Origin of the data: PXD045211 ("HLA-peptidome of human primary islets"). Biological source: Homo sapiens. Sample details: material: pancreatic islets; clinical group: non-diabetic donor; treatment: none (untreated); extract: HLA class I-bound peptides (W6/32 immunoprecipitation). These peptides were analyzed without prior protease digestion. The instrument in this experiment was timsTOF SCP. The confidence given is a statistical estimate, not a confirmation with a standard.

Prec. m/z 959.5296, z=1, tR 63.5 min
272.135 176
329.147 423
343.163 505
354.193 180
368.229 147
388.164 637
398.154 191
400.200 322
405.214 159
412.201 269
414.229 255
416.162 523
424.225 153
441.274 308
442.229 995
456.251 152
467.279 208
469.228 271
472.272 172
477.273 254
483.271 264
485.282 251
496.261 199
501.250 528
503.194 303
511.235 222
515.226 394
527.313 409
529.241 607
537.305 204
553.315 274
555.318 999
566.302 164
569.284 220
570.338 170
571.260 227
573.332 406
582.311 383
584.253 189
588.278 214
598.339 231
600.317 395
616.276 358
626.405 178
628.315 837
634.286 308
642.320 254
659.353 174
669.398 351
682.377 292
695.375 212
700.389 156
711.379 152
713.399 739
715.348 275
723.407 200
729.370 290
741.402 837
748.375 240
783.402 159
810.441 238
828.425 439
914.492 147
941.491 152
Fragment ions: [(405.214, "y3"), (634.286, "y6"), (441.274, "b4"), (555.318, "b6"), (741.402, "b7"), (828.425, "b8"), (501.250, "y5-H2O"), (616.276, "y6-H2O"), (729.370, "y7-H2O"), (537.305, "b6-H2O"), (713.399, "a7"), (343.163, "int(IDGG)"), (388.164, "int(GGWS)"), (416.162, "int(DGGW)")]
Possible peptides:
1. VIIDGGWSL (high)
Precursor error: +10.4 ppm | Backbone bonds with an ion: 5 of 8 | Source protein: Dehydrogenase/reductase SDR family member 6 (BDH2, Q9BUT1) | Protein positions: 237-245 | Order not fixed by the main ion series: V1-I3